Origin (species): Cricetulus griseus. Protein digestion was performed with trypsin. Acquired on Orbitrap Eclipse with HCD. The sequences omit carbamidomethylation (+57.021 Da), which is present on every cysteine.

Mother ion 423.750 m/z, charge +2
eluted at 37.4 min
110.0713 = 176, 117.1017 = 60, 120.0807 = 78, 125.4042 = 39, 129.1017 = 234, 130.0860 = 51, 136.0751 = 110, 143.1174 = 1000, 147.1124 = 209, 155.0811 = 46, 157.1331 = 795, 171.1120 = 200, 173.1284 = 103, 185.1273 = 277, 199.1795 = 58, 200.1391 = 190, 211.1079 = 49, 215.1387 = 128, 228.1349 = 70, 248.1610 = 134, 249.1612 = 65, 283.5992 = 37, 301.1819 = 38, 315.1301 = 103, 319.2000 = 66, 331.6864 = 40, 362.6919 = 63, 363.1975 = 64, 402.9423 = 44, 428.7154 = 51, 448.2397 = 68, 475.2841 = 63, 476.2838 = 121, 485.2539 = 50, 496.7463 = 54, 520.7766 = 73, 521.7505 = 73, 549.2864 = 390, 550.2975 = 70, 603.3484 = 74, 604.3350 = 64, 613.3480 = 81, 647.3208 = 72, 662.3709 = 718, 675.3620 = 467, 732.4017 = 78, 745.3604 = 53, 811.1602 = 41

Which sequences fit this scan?
ALITEATK
Probability correct: 0.99

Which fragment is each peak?
129.1017 y1-H2O; 130.0860 y1-NH3; 147.1124 y1; 157.1331 a2; 185.1273 b2; 248.1610 y2; 301.1819 y3-H2O; 319.2000 y3; 331.6864 y6++; 448.2397 y4; 549.2864 y5; 662.3709 y6

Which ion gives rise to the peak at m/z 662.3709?
m/z 662.3709, ion y6, the last 6 residues (ITEATK), charge 1+.